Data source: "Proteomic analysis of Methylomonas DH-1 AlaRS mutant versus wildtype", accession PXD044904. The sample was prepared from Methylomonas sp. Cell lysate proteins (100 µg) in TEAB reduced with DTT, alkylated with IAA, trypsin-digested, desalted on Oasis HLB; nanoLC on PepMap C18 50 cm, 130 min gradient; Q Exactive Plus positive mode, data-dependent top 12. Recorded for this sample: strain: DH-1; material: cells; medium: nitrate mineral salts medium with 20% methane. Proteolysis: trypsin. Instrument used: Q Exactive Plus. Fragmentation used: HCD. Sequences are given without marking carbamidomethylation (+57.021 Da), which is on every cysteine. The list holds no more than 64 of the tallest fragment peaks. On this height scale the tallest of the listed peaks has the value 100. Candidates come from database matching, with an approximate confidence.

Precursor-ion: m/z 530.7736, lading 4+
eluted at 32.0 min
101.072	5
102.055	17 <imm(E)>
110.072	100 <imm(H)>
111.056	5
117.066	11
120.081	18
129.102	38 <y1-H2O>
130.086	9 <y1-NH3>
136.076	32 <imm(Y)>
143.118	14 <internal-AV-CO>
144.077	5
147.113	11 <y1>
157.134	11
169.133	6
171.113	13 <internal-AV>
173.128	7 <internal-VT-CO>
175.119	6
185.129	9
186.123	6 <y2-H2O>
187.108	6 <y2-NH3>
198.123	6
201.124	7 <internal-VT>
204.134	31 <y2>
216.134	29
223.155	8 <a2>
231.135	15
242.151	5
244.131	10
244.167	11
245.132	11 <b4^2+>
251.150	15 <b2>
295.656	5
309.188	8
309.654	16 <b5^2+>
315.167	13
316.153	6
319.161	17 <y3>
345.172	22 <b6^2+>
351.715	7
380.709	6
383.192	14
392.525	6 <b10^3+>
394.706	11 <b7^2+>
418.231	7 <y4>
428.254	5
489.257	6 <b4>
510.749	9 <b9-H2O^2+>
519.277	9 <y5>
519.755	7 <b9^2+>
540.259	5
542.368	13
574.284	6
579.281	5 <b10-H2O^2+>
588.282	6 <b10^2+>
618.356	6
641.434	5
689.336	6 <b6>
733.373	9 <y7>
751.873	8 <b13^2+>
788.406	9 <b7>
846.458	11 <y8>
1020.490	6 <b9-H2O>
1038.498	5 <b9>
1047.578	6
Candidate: HLTHEAVYSHVLDVTVDGK 99%
Mods: none | Molecular formula: C94H146N26O30 | Mass error: -2.1 ppm | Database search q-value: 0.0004 | Source protein: Large ribosomal subunit protein bL25 (rplY, A0A291INI7) | Protein positions: 53-71 | Order not fixed by the main ion series: H1-L2, T3-H4, Y8-S9